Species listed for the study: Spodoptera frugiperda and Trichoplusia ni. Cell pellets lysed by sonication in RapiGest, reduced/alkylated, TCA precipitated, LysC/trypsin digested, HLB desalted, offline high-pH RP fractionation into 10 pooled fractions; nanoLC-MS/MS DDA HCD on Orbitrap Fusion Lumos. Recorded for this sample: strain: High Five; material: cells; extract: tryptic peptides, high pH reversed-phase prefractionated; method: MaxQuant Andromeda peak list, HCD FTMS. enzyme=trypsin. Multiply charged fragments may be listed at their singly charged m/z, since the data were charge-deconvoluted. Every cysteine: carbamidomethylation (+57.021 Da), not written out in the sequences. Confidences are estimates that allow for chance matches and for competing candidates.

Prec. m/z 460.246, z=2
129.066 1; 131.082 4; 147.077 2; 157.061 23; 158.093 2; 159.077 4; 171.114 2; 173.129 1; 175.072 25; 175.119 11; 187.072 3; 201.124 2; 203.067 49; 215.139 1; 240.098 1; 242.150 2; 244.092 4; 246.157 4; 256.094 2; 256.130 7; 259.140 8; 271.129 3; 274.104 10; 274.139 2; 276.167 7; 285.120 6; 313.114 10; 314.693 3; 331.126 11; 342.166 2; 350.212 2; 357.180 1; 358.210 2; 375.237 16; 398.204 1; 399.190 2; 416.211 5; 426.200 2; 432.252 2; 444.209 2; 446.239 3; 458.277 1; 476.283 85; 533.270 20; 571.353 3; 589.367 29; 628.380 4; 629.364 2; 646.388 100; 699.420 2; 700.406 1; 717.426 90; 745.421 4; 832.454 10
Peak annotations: 175.12 (y1), 276.17 (y2), 375.24 (y3), 476.28 (y4), 589.37 (y5), 646.39 (y6), 717.43 (y7), 832.45 (y8), 203.07 (b2), 274.10 (b3), 331.13 (b4), 444.21 (b5), 158.09 (y1-NH3), 259.14 (y2-NH3), 358.21 (y3-NH3), 458.28 (y4-H2O), 571.35 (y5-H2O), 628.38 (y6-H2O), 629.36 (y6-NH3), 314.69 (y6-H2O²⁺), 699.42 (y7-H2O), 700.41 (y7-NH3), 350.21 (y7-H2O²⁺), 256.09 (b3-H2O), 313.11 (b4-H2O), 426.20 (b5-H2O), 175.07 (a2), 416.21 (a5), 129.07 (AG internal), 159.08 (DA-CO internal), 171.11 (GL internal), 173.13 (TV-CO internal), 187.07 (DA internal), 201.12 (TV internal), 215.14 (LT internal), 242.15 (AGL internal), 244.09 (DAG internal), 357.18 (DAGL internal)
Best candidate: SDAGLTVTR
Est. probability: 0.99
Formula: C37H66N12O15
Monoisotopic mass: 918.4771 Da
Cleavages seen: 8 of 8
From protein: Electron transfer flavoprotein subunit beta (LOC113505026, A0A7E5WRD6)
Species: Trichoplusia ni
Neutral mass: 918.477 Da
Stretches of unproven order: none